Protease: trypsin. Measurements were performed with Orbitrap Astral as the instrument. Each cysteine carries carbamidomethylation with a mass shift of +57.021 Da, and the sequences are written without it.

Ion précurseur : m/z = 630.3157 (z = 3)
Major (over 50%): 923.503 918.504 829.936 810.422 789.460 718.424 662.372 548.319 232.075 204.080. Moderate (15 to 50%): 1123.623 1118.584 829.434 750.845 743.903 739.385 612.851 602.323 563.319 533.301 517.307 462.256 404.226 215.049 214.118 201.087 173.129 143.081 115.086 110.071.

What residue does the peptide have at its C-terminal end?
Arginine, symbol R.

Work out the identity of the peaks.
110.071 is imm H, 204.080 is a2, 232.075 is b2, 462.256 is y8++, 602.323 is y5, 662.372 is y12++, 739.385 is y6, 743.903 is y13++, 810.422 is y7, 829.434 is y15++, 829.936 is y15++ isotope, 923.503 is y8, 1123.623 is y10

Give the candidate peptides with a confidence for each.
ACGNYTVSILAHQEVAR
Reliability: 0.99